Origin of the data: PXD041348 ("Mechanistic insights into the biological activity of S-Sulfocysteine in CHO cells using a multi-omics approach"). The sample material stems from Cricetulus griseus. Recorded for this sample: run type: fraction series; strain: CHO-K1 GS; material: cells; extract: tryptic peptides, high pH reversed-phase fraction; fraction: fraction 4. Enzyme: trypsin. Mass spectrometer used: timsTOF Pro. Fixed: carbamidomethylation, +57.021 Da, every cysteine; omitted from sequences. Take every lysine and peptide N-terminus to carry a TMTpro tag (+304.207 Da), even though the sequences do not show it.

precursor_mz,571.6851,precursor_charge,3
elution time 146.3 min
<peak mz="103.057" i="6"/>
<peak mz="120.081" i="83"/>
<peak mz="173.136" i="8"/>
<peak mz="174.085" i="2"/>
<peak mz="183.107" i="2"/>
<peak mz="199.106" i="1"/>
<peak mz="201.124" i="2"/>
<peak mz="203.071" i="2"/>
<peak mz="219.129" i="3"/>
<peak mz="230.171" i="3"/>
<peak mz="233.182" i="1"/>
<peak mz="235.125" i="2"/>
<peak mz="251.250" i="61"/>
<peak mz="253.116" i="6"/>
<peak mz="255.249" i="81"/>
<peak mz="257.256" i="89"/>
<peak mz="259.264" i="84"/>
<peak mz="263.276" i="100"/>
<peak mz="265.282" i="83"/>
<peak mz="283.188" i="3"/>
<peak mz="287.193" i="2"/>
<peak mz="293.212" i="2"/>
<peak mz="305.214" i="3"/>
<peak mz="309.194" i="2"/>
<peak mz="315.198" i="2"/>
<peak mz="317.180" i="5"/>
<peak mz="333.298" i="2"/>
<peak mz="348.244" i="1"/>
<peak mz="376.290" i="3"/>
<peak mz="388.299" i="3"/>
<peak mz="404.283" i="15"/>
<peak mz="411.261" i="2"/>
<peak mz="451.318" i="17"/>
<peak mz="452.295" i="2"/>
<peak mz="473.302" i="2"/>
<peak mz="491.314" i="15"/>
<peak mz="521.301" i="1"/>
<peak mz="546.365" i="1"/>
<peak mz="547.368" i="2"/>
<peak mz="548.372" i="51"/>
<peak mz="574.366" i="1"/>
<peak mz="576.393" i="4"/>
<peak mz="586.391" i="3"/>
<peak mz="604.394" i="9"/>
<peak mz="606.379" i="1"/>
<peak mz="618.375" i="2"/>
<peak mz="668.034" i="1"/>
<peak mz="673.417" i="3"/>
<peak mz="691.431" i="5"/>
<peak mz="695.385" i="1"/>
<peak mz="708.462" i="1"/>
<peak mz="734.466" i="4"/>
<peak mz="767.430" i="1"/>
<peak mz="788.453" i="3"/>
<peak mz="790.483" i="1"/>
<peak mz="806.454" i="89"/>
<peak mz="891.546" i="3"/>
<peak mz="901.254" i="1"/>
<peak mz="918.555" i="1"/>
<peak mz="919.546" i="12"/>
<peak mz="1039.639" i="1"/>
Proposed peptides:
#1 VSISDLFVPK, probability 99%
Calculated monoisotopic mass: 1712.0370 Da; Precursor error: -2.0 ppm; Share of listed intensity explained: 35%; Bond coverage: 8 of 9; Measured neutral mass: 1712.033 Da; Termini: one end was not made by the enzyme; Order not shown by the fragments: F7-V8
Assigned peaks: imm(F) (120.081), whole tag (305.214), a1 (376.290), b1 (404.283), y1 (451.318), b2-H2O (473.302), b2 (491.314), y2 (548.372), b3-H2O (586.391), b3 (604.394), b4-H2O (673.417), b4 (691.431), b5-H2O (788.453), b5 (806.454), a6 (891.546), b6 (919.546)